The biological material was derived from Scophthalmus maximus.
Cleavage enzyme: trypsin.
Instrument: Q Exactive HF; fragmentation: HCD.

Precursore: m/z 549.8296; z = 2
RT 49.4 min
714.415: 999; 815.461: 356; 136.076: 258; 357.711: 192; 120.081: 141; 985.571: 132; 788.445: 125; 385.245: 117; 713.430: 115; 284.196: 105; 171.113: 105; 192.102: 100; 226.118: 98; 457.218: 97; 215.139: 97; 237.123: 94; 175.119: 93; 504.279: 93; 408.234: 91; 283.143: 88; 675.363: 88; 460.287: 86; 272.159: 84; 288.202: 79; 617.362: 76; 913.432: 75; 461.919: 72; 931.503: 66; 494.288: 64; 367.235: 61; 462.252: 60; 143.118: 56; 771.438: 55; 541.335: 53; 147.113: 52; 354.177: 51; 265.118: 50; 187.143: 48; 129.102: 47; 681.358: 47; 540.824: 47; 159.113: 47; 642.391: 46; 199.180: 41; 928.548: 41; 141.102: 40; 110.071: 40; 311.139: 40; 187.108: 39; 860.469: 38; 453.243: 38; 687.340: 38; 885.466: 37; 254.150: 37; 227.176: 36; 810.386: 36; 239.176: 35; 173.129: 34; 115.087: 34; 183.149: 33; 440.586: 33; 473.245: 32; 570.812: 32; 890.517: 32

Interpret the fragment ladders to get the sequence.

Neutral precursor mass: 1097.645 Da, from m/z 549.8296 at charge 2+.

From a start of water plus a proton (19.018), the y ions read from the C-terminal end:
y1 175.119: +156.101 = R
y2 288.202: +113.083 = L/I
y4 504.279: +216.077 = a gap that fits D + T, or E + S (order open)
y5 617.362: +113.083 = L/I
y6 714.415: +97.053 = P
y7 815.461: +101.046 = T
y8 928.548: +113.087 = L/I
y9 985.571: +57.023 = G
From the last y ion up to MH+: 113.08 = L/I

Starting from a proton (1.007), the b series reads from the N-terminus:
b2 171.113: +170.106 = a gap that fits A + V, or G + L/I (order open)
b3 284.196: +113.083 = L/I
b4 385.245: +101.049 = T

What the steps support is LGLTPL(216.077 Da)LR; they leave the rest open. Each L may be isoleucine.

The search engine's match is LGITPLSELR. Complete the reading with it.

The gap of 216.077 is SE, calculated 216.075.
Total: 1097.644 Da calculated, 1097.645 Da from the precursor.

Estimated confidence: near certain, 99%
Interpreted peaks:
y1 +R 175.119
y2 +L 288.202
y4 +SE 504.279
y5 +L 617.362
y6 +P 714.415
y6 2+ 357.711
y7 +T 815.461
y7 2+ 408.234
y8 +I 928.548
y9 +G 985.571
b2 +LG 171.113
b3 +I 284.196
b4 +T 385.245
b4-H2O 367.235
a2 143.118
p-H2O 2+ 540.824
IT-CO internal 187.143
IT internal 215.139
GIT-H2O internal 254.150
GIT internal 272.159